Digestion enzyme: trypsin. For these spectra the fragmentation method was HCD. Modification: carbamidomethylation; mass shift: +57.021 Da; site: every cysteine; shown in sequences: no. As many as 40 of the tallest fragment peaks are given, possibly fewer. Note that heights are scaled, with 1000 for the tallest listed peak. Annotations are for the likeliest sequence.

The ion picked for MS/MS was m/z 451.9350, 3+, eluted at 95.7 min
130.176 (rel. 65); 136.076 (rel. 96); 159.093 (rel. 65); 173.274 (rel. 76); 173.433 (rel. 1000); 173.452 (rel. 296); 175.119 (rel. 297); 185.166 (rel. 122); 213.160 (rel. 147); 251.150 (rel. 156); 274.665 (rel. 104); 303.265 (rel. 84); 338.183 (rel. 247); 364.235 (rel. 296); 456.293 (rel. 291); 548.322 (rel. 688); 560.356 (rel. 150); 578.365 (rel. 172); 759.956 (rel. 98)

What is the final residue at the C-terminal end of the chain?
Arginine (R)

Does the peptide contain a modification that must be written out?
Negative.

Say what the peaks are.
175.119 y1, 338.183 y2, 548.322 y4, 274.665 y4 2+, 364.235 b3, 578.365 b5, 560.356 b5-H2O, 251.150 int(IH), 136.076 immonium Y

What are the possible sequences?
1) LIHITVEPLYR - 99%

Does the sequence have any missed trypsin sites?
No missed cleavages.

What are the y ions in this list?
y1, y2 and y4.

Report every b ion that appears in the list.
b3 and b5.

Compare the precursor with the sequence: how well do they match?
Theoretical m/z = 451.9345, thus error = +1.1 ppm.